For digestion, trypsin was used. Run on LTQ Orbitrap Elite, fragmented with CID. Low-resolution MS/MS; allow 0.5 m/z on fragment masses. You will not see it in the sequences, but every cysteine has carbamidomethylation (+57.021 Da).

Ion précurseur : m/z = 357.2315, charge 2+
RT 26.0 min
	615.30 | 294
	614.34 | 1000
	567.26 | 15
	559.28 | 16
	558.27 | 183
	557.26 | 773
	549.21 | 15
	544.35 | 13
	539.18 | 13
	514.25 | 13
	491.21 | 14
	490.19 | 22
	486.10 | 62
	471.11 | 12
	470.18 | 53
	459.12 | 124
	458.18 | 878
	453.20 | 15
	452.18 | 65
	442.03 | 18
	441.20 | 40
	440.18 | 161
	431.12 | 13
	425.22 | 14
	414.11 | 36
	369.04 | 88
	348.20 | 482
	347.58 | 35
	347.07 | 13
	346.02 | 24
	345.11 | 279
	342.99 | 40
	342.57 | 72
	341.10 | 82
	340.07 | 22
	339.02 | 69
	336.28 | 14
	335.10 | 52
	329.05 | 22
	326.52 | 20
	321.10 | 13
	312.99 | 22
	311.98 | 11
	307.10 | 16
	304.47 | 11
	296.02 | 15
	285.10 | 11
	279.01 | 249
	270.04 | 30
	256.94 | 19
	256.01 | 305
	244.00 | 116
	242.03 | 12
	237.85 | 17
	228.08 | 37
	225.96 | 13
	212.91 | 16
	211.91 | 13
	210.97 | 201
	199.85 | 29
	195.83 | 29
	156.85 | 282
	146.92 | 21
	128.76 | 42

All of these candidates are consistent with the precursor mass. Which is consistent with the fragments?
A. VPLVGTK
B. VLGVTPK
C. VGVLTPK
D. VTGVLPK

C, namely VGVLTPK.

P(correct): 0.99
Assigned peaks:
ion	m/z
y1+	146.92
b2+	156.85
a3+	228.08
y2+	244.00
b3+	256.01
y5++	279.01
a4+	341.10
y3+	345.11
precursor-H2O++	348.20
b4+	369.04
y4-H2O+	440.18
b5-H2O+	452.18
b5-H2O+ isotope	453.20
y4+	458.18
y4+ isotope	459.12
b5+	470.18
b5+ isotope	471.11
y5+	557.26
y5+ isotope	558.27
y6+	614.34
y6+ isotope	615.30